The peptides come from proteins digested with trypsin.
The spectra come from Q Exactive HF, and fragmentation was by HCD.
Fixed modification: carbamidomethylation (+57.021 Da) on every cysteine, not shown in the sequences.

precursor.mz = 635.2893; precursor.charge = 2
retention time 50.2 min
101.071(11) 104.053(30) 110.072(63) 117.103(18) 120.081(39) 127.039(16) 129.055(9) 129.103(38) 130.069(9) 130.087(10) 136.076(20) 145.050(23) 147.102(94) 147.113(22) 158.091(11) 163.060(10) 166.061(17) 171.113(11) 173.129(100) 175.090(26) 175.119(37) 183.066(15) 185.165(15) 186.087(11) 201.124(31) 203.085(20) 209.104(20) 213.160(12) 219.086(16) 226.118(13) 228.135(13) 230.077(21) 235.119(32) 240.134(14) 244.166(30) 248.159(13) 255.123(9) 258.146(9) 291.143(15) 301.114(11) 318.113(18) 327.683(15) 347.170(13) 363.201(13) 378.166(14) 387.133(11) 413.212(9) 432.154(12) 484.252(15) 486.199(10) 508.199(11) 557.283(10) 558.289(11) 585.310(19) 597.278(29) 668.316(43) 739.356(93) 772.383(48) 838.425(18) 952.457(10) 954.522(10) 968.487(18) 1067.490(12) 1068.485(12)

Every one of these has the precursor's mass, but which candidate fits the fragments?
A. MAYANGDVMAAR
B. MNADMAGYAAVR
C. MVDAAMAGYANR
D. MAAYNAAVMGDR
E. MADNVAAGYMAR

Final answer: E, MADNVAAGYMAR. Matched b and y ions: 3 for A, 3 for B, 1 for C, 4 for D and 10 for E.

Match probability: 0.99
Annotation: 104.053 is imm. M, 136.076 is imm. Y, 158.091 is y1-NH3, 175.090 is a2, 175.119 is y1, 203.085 is b2, 301.114 is int ADN, 318.113 is b3, 432.154 is b4, 597.278 is y5, 668.316 is y6, 739.356 is y7, 838.425 is y8, 952.457 is y9, 1067.490 is y10, 1068.485 is y10 iso1